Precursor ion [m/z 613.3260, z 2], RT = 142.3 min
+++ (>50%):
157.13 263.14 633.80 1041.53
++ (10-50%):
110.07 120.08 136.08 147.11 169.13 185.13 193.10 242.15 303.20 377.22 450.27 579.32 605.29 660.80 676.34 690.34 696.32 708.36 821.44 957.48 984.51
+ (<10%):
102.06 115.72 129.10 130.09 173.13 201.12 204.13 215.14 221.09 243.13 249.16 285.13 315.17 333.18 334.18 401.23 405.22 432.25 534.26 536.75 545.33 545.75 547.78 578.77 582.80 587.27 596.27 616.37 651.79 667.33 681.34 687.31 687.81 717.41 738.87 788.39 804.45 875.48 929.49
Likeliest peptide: ALGYLEEFGVK
Est. probability: 0.99
PTMs: none
Formula: C58H88N12O17
Precursor error: -1.3 ppm
Observed mass: 1224.637 Da
Residues whose order the peaks leave open: A1-L2, G9-V10
Explained peaks: 102.06 Imm-E, 120.08 Imm-F, 129.10 y1-H2O, 130.09 y1-NH3, 136.08 Imm-Y, 147.11 y1, 157.13 a2, 185.13 b2, 193.10 int GY-CO, 215.14 int LE-CO, 221.09 int GY, 242.15 b3, 243.13 int LE, 303.20 y3, 334.18 int LGY, 377.22 a4, 405.22 b4, 450.27 y4, 579.32 y5, 690.34 y6-H2O, 708.36 y6, 821.44 y7, 984.51 y8, 1041.53 y9

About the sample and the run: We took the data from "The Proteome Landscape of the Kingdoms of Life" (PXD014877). The protease used was trypsin. Recorded with HCD fragmentation (instrument: Q Exactive).